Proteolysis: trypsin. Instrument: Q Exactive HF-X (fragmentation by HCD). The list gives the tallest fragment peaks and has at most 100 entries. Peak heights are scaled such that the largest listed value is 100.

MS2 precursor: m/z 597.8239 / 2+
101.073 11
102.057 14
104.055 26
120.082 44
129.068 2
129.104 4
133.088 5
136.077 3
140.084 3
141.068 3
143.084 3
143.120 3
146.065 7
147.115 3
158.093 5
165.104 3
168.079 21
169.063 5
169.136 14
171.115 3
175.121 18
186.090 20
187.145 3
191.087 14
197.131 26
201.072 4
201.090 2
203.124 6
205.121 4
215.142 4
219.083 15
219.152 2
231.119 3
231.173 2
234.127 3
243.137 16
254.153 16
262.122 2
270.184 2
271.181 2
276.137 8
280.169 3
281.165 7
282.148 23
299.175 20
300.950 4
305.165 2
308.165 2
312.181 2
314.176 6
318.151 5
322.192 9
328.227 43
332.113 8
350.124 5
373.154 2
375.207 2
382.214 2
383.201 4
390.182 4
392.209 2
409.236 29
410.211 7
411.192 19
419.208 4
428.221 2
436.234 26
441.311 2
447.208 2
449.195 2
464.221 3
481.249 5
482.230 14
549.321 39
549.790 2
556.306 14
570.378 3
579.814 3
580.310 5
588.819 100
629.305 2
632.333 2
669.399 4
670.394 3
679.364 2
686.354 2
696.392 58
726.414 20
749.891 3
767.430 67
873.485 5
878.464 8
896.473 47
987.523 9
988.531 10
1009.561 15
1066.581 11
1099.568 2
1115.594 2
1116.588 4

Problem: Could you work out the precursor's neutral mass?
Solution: 1193.633 Da [(m/z − 1.00728) × 2].

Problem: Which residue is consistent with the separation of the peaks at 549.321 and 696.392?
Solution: Measured gap 147.071 versus residue mass 147.068: a match to phenylalanine (F).

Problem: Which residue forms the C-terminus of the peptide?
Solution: R = arginine.

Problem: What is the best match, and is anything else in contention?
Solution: QGLEAFLNFR
Reliability: confident, 99%

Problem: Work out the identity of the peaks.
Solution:
101.073  a1
102.057  immonium E
120.082  immonium F
143.120  internal GL-28
158.093  a2
168.079  b2-18
169.063  b2-17
171.115  internal GL
175.121  y1
186.090  b2
201.090  internal EA
215.142  internal LE-28
234.127  internal NF-28
243.137  internal LE
262.122  internal NF
271.181  a3
281.165  b3-18
282.148  b3-17
299.175  b3
305.165  y2-17
314.176  internal LEA
322.192  y2
375.207  internal FLN
410.211  b4-18
411.192  b4-17
419.208  y3-17
428.221  b4
436.234  y3
481.249  b5-18
482.230  b5-17
549.321  y4
588.819  p-18^2
629.305  b6-17
679.364  y5-17
696.392  y5
767.430  y6
878.464  y7-18
896.473  y7
1009.561  y8
1066.581  y9

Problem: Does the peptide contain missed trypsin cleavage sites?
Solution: Missed cleavages: none.

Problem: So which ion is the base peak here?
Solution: It is p-18^2 at m/z 588.819: the whole peptide after loss of water.